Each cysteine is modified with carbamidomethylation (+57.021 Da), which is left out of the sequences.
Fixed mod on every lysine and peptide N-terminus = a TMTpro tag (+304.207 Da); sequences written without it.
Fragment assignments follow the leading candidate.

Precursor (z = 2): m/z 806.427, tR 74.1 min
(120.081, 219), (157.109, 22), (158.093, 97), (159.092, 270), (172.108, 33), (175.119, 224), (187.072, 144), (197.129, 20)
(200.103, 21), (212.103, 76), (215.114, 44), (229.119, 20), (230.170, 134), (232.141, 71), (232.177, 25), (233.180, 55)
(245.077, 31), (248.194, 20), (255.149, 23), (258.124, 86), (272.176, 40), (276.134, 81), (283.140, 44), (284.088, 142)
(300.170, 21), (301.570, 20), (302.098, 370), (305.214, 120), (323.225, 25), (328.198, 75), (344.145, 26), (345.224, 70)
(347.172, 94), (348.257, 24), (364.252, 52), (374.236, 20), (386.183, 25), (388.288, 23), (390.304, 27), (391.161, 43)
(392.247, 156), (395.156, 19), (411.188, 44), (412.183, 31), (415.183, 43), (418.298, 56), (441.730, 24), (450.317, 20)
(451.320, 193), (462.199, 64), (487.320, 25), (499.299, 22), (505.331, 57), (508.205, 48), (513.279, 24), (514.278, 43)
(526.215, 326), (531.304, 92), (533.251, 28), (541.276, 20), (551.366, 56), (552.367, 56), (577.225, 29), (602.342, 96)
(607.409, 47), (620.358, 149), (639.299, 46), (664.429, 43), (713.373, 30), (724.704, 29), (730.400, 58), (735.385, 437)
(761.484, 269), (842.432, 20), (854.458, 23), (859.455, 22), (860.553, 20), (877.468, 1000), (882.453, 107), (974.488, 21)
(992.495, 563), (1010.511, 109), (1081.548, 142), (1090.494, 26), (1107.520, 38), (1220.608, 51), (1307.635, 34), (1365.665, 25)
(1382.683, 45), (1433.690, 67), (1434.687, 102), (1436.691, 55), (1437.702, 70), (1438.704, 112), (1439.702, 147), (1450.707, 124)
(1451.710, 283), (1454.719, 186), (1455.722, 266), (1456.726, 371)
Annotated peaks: 120.08: imm F, 157.11: y1-H2O, 158.09: y1-NH3, 159.09: imm W, 172.11: internal QA-CO, 175.12: y1, 200.10: internal QA, 215.11: y2-NH3, 229.12: internal LD, 232.14: y2, 258.12: internal AW, 272.18: internal WL-CO, 276.13: internal FQ, 300.17: internal WL, 305.21: whole tag, 328.20: y3-NH3, 344.15: internal LDD, 345.22: y3, 347.17: internal FQA, 364.25: a1, 386.18: internal QAW, 391.16: internal DFQ, 392.25: b1, 462.20: internal DFQA, 487.32: b2-H2O, 505.33: b2, 514.28: y4-NH3, 531.30: y4, 533.25: internal FQAW, 602.34: y5, 620.36: b3, 713.37: y6-NH3, 730.40: y6, 735.39: b4, 854.46: a5, 877.47: y7, 882.45: b5, 974.49: y8-H2O, 992.50: y8, 1010.51: b6, 1081.55: b7, 1090.49: y9-NH3, 1107.52: y9, 1220.61: y10
Assignment: SLDDFQAWLGR
Match confidence: 0.99
Alternative assignments: -
Molecular formula: C67[13C]7H111N17[15N]2O21 | Monoisotopic mass: 1610.8377 Da | Intensity explained: 52% | Cleavages seen: 10 of 10 | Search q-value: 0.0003 | From protein: Spectrin beta chain, non-erythrocytic 2 (Sptbn2, Q9QWN8) | Stretches of unproven order: none

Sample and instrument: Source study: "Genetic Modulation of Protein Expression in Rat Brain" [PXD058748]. The sample was taken from Rattus norvegicus. Sample conditions: material: whole brain. Proteolysis: trypsin. Measured on Orbitrap Fusion (HCD).